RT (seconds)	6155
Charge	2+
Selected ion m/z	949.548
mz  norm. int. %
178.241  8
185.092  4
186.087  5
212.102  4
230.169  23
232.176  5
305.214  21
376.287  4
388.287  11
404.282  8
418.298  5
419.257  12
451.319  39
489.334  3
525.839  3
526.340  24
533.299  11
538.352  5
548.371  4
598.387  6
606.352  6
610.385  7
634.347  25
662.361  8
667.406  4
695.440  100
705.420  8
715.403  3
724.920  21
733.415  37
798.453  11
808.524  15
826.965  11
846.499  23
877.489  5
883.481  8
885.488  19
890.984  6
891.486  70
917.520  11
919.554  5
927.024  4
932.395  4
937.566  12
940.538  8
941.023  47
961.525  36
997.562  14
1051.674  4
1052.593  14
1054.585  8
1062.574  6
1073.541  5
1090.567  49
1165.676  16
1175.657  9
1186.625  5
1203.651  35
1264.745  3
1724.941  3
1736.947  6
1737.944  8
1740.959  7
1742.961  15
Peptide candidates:
* [+304.2071]-NNTVIDELPFK[+304.2071], probability 99%
Molecular formula: C74[13C]14H142N16[15N]4O25
Source protein: GRB2-associated-binding protein 2 (GAB2, Q9UQC2)
Taxon: Homo sapiens
Neutral mass: 1897.081 Da
Ion assignments:
m/z 305.21: tag ion
m/z 419.26: b1
m/z 451.32: y1
m/z 533.30: b2
m/z 598.39: y2
m/z 606.35: a3
m/z 634.35: b3
m/z 695.44: y3
m/z 705.42: a4
m/z 715.40: b4-H2O
m/z 733.42: b4
m/z 808.52: y4
m/z 846.50: b5
m/z 919.55: y5-H2O
m/z 937.57: y5
m/z 940.54: parent-H2O(2+)
m/z 961.53: b6
m/z 1052.59: y6
m/z 1062.57: a7
m/z 1073.54: b7-NH3
m/z 1090.57: b7
m/z 1165.68: y7
m/z 1175.66: a8
m/z 1186.63: b8-NH3
m/z 1203.65: b8
m/z 1264.75: y8

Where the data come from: Sampled organism(s): Homo sapiens. Experimental condition: strain: GSC456; material: glioblastoma stem cells; health: glioblastoma; fraction: 04. The protein sample was treated with trypsin for digestion. The spectra come from Orbitrap Fusion Lumos, and fragmentation was by HCD.